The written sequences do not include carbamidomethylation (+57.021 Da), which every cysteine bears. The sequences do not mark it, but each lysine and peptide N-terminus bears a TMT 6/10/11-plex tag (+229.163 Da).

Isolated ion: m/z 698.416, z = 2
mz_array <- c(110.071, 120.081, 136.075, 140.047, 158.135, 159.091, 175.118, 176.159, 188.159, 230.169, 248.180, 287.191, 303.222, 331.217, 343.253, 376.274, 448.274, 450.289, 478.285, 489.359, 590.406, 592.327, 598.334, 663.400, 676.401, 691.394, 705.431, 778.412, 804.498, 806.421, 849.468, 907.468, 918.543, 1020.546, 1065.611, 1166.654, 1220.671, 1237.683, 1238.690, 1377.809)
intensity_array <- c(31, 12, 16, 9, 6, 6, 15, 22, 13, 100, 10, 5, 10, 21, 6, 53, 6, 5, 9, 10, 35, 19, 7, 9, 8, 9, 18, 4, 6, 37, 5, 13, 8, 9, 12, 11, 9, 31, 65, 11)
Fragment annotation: [(376.274, "y1"), (489.359, "y2"), (590.406, "y3"), (705.431, "y4"), (804.498, "y5"), (918.543, "y6"), (1065.611, "y7"), (331.217, "b1"), (478.285, "b2"), (592.327, "b3"), (691.394, "b4"), (806.421, "b5"), (907.468, "b6"), (1020.546, "b7"), (303.222, "a1"), (450.289, "a2"), (663.400, "a4"), (120.081, "imm F"), (230.169, "cleaved tag")]
Assignment: TFNVDTIK
Posterior probability: 99%
Mods: only the fixed ones
Formula: C58[13C]8H108N12[15N]2O18
Calculated monoisotopic mass: 1394.8175 Da
Share of listed intensity explained: 57%
Bond coverage: 7 of 7
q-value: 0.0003
Species: Nematostella vectensis
Observed mass: 1394.817 Da
Stretches of unproven order: none

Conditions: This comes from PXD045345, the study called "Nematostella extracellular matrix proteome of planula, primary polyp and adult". This one is from Nematostella vectensis. Sample details: material: decellularized mesoglea (extracellular matrix). Enzymatic digestion was performed using trypsin. The instrument used was Q Exactive.